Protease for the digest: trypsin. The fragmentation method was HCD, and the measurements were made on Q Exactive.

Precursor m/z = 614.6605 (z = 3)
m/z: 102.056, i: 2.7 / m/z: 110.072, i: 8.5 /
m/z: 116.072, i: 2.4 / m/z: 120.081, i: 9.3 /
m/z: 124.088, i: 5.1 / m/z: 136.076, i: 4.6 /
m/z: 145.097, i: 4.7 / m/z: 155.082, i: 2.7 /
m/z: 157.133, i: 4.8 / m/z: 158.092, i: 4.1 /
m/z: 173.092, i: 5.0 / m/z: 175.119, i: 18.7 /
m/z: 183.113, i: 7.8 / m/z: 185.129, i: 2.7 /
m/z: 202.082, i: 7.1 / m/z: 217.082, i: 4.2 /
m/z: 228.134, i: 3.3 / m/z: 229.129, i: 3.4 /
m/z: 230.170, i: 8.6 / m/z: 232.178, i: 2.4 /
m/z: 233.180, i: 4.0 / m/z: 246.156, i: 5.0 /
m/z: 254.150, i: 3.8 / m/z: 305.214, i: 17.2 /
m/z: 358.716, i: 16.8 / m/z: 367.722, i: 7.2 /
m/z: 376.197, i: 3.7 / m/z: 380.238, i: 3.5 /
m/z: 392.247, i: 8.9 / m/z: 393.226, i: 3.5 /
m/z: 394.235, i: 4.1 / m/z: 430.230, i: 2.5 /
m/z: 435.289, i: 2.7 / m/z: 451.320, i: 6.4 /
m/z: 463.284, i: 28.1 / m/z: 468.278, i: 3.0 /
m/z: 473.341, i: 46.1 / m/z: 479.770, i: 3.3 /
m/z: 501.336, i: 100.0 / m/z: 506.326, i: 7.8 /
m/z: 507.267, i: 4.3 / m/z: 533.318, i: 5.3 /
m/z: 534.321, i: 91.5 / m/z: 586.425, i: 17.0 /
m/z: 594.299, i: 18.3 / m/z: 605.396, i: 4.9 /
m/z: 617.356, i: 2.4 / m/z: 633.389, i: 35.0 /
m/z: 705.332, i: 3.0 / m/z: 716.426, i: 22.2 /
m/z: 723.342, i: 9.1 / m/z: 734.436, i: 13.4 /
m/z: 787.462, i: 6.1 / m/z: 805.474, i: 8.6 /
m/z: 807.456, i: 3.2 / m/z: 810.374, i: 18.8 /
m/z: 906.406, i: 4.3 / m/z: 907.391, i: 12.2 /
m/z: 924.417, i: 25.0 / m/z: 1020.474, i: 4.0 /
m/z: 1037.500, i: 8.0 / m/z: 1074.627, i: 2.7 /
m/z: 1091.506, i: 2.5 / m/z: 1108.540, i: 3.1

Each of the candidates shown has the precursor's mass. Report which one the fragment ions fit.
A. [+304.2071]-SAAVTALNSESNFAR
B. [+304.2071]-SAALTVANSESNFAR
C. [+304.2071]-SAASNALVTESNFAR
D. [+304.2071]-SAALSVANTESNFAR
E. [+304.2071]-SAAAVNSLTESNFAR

A
Series b and y, matched ions: 16 for A, 11 for B, 9 for C, 11 for D and 9 for E.

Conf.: near certain
Annotation: 175.12: y1 | 246.16: y2 | 393.23: y3 | 507.27: y4 | 594.30: y5 | 723.34: y6 | 810.37: y7 | 924.42: y8 | 1037.50: y9 | 1108.54: y10 | 392.25: b1 | 463.28: b2 | 534.32: b3 | 633.39: b4 | 734.44: b5 | 805.47: b6 | 158.09: y1-NH3 | 229.13: y2-NH3 | 376.20: y3-NH3 | 705.33: y6-H2O | 906.41: y8-H2O | 907.39: y8-NH3 | 1020.47: y9-NH3 | 1091.51: y10-NH3 | 716.43: b5-H2O | 787.46: b6-H2O | 435.29: a2 | 506.33: a3 | 605.40: a4 | 145.10: internal TA-CO | 155.08: internal TA-H2O | 157.13: internal AL-CO | 173.09: internal TA | 185.13: internal AL | 202.08: internal NS | 217.08: internal SE | 228.13: internal LN | 102.06: immonium E | 120.08: immonium F | 305.21: intact tag